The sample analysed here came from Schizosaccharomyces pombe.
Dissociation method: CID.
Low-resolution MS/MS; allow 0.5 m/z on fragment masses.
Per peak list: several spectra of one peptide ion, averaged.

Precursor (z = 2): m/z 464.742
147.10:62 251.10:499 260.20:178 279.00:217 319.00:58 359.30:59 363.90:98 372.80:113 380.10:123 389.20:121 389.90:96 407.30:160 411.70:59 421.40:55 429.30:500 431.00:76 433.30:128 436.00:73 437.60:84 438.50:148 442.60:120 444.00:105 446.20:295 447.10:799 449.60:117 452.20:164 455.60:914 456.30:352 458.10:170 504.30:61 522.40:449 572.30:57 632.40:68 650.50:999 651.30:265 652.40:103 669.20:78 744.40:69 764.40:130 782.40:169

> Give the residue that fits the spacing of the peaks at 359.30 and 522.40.
For a gap of 163.10, the match is tyrosine (Y), with residue mass 163.06.

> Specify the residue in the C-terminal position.
K (lysine).

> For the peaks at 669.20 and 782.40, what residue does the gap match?
That is a gap of 113.20, so it matches leucine or isoleucine (L/I) (residue mass 113.08).

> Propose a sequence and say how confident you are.
DYQYVLK (secure, 99%)

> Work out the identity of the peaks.
ion	m/z
y1	147.10
a2	251.10
y2	260.20
b2	279.00
y3	359.30
b3-H2O	389.20
b3 or y6^2	407.30
prec-H2O^2	455.60
y4-H2O	504.30
y4	522.40
y5-H2O	632.40
y5	650.50
b5	669.20
b6-H2O	764.40
b6	782.40

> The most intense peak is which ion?
Ion: y5. m/z: 650.50. Corresponds to the last 5 residues (QYVLK), charge 1+.

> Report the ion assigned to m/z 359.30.
m/z 359.30 is assigned as y3, that is, the last 3 residues (VLK), charge 1+.